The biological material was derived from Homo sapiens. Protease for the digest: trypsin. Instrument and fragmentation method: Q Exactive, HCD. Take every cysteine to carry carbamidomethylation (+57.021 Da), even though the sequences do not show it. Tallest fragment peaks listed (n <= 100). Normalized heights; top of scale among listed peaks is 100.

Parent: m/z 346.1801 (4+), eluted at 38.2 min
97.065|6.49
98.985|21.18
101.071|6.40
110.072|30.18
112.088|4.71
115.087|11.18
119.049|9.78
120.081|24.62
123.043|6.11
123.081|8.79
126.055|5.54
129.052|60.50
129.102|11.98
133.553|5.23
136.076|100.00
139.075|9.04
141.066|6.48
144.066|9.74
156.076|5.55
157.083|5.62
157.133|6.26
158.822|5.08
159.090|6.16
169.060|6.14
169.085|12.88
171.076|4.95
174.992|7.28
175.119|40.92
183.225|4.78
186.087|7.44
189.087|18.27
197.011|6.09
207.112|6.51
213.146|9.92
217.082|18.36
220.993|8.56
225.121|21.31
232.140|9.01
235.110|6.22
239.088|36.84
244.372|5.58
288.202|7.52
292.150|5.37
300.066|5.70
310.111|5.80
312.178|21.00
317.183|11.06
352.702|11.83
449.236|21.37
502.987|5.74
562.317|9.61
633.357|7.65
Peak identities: {"imm(Q)": 101.071, "imm(H)": 110.072, "imm(R-NH3)": 112.088, "imm(Y)": 136.076, "y1": 175.119, "GQ internal": 186.087, "a2": 189.087, "YA-CO internal": 207.112, "b2": 217.082, "y3(2+)": 225.121, "YA internal": 235.110, "y2": 312.178, "y5(2+)": 317.183, "y6(2+)": 352.702, "y3": 449.236, "y4": 562.317, "y5": 633.357}
Sequences that fit:
1. DTGQLYAALHHR (very strong)
Modifications: none; Error: +1.0 ppm; Intensity explained: 48%; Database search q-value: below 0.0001; Source protein: Ran-binding protein 3 (RANBP3, Q9H6Z4); Position in protein: 496-507; Species: Homo sapiens; Observed mass: 1380.691 Da